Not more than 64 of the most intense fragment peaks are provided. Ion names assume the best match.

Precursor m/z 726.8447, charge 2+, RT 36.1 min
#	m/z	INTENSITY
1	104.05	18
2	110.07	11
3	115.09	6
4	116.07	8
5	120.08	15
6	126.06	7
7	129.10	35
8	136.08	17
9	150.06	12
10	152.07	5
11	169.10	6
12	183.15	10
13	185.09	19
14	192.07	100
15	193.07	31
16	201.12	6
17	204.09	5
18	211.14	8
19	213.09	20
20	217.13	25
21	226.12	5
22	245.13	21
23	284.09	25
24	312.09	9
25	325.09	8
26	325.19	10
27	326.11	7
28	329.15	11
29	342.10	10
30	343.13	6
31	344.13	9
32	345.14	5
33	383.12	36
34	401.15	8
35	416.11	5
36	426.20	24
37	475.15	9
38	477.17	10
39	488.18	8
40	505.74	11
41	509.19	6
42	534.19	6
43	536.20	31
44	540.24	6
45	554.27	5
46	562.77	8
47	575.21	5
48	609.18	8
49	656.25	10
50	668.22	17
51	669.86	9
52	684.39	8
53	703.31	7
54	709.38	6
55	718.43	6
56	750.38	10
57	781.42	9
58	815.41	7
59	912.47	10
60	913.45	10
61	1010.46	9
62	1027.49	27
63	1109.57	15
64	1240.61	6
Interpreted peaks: 104.05 imm. M, 120.08 imm. F, 136.08 imm. Y, 185.09 a2, 213.09 b2, 325.19 PIN internal, 329.15 y2, 344.13 b3, 401.15 b4, 426.20 y3, 488.18 b5, 505.74 b10-NH3++, 540.24 y4, 554.27 b11-NH3++, 562.77 b11++, 575.21 b6, 703.31 b7, 750.38 y6, 913.45 b9, 1010.46 b10-NH3, 1027.49 b10, 1109.57 y10, 1240.61 y11
Candidates, best first: {"DPMGSSKPINPFY": "99%"}
Modifications: none; Error: -0.5 ppm; Bond coverage: 9 of 12; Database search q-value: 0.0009; From protein: Allergen Cr-PI (LOC103514781, A0A1S4EI64); Position in protein: 474-486; Neutral mass: 1451.675 Da; Order not fixed by the main ion series: D1-P2, P8-I9, F12-Y13

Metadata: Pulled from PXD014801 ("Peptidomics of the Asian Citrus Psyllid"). The sample derives from Diaphorina citri. No protease was added before measurement. Mass spectrometer: Orbitrap Fusion Lumos.